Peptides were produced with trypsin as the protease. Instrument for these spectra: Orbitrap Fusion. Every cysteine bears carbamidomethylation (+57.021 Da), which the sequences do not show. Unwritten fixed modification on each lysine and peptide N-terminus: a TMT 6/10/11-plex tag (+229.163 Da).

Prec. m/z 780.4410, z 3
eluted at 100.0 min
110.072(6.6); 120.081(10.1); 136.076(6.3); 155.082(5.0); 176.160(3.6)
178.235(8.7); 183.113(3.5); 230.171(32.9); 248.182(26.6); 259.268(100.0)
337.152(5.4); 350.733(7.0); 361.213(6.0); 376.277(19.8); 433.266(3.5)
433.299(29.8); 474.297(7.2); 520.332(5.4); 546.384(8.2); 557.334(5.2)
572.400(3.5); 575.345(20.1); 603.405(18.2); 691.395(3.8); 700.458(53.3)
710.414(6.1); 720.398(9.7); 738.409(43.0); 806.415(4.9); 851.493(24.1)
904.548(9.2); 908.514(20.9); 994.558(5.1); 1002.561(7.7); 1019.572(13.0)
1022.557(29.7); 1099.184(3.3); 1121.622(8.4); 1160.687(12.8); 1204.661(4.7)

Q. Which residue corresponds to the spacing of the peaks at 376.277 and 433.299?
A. The difference is 57.022, which corresponds to glycine (G), residue mass 57.021.

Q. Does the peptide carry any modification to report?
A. Modifications to report: none.

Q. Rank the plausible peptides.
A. MLTYIGNVTVNGFPGIGK (0.99)

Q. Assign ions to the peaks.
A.
376.277,y1
433.299,y2
546.384,y3
603.405,y4
700.458,y5
350.733,y5 2+
904.548,y7
361.213,b1
474.297,b2
575.345,b3
738.409,b4
851.493,b5
908.514,b6
1022.557,b7
1121.622,b8
557.334,b3-H2O
720.398,b4-H2O
1204.661,b9-H2O
710.414,a4
994.558,a7
155.082,internal-PG
120.081,imm F
136.076,imm Y
230.171,cleaved tag

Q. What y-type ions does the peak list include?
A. y1, y2, y3, y4, y5 and y7.

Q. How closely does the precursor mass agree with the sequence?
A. A theoretical m/z of 780.4448 puts the error at -4.8 ppm.